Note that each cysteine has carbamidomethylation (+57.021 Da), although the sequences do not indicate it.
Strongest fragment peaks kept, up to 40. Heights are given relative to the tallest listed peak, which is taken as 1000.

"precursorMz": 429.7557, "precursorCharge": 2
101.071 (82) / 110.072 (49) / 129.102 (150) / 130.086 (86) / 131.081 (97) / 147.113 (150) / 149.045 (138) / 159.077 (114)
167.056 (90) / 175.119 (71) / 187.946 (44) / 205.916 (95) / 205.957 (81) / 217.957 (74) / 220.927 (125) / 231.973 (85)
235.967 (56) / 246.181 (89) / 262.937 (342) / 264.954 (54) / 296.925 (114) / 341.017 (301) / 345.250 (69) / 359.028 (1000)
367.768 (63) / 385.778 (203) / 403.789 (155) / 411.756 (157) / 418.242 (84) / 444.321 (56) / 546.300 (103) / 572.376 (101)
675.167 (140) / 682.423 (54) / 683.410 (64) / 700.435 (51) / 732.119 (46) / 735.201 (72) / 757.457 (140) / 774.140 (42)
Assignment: TGQQVVVK
Probability correct: 0.99
PTMs: none | Chemical formula: C37H67N11O12 | Calculated monoisotopic mass: 857.4971 Da | Error: -0.3 ppm | Share of listed intensity explained: 25% | Bonds covered: 7 of 7 | Residues the ladder does not order: none
Explained peaks:
101.071 (82) (immonium Q) / 110.072 (49) (?) / 129.102 (150) (y1-18) / 130.086 (86) (y1-17) / 131.081 (97) (a2) / 147.113 (150) (y1) / 149.045 (138) (?) / 159.077 (114) (b2)
167.056 (90) (?) / 175.119 (71) (?) / 187.946 (44) (?) / 205.916 (95) (?) / 205.957 (81) (?) / 217.957 (74) (?) / 220.927 (125) (?) / 231.973 (85) (?)
235.967 (56) (?) / 246.181 (89) (y2) / 262.937 (342) (?) / 264.954 (54) (?) / 296.925 (114) (?) / 341.017 (301) (?) / 345.250 (69) (y3) / 359.028 (1000) (?)
367.768 (63) (?) / 385.778 (203) (?) / 403.789 (155) (?) / 411.756 (157) (?) / 418.242 (84) (?) / 444.321 (56) (y4) / 546.300 (103) (?) / 572.376 (101) (y5)
675.167 (140) (?) / 682.423 (54) (?) / 683.410 (64) (y6-17) / 700.435 (51) (y6) / 732.119 (46) (?) / 735.201 (72) (?) / 757.457 (140) (y7) / 774.140 (42) (?)

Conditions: Digestion: trypsin. Multiply charged fragments may be listed at their singly charged m/z, since the data were charge-deconvoluted.